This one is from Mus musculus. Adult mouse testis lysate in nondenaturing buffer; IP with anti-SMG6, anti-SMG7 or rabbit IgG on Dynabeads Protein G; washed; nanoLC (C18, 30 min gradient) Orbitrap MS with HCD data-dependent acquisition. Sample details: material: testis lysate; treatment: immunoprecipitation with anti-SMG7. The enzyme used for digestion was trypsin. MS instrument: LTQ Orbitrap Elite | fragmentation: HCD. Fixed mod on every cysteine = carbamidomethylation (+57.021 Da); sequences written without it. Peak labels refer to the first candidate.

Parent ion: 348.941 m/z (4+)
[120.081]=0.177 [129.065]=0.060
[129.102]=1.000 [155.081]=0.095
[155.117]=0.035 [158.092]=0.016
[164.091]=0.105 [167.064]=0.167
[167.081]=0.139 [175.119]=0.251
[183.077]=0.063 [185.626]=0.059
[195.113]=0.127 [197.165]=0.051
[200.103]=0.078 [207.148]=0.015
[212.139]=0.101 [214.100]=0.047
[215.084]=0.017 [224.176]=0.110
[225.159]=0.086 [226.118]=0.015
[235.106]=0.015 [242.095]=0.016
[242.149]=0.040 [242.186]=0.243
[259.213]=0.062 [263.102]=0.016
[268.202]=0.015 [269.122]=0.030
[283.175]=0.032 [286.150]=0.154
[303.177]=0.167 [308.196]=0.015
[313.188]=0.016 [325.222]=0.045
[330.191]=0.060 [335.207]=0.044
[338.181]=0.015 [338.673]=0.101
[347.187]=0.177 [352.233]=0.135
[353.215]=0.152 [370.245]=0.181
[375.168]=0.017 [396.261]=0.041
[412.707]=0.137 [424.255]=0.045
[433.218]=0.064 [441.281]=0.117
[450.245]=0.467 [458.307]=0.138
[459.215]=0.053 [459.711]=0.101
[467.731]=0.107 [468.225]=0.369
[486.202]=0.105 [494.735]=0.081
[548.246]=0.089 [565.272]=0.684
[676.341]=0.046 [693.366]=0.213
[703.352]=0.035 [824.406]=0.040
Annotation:
y1 +R: 175.12
y2 +Q: 303.18
y3 +F: 450.25
y4 +D: 565.27
y5 +K: 693.37
y5²⁺: 347.19
y6 +M: 824.41
y6²⁺: 412.71
b2 +KL: 242.19
b3 +Q: 370.25
b3²⁺: 185.63
b4 +A: 441.28
y1-NH3: 158.09
y2-NH3: 286.15
y3-NH3: 433.22
y4-NH3: 548.25
y5-NH3: 676.34
y5-H2O²⁺: 338.18
y5-NH3²⁺: 338.67
y7-H2O²⁺: 467.73
y7-NH3²⁺: 468.23
b2-H2O: 224.18
b2-NH3: 225.16
b3-H2O: 352.23
b3-NH3: 353.22
b4-NH3: 424.26
b4-H2O²⁺: 212.14
internal QA: 200.10
internal DF-CO: 235.11
internal LQ: 242.15
internal DF: 263.10
internal LQA: 313.19
internal MKD: 375.17
imm(F): 120.08
Proposed peptides:
1. KLQAQMKDFQR	confident, 99%
Formula: C60H101N19O17S
Monoisotopic mass: 1391.7344 Da
Explained intensity: 63%
Cleavages seen: 9 of 10
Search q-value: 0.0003
From protein: Myosin-11 (Myh11, O08638)
Residues whose order the peaks leave open: K1-L2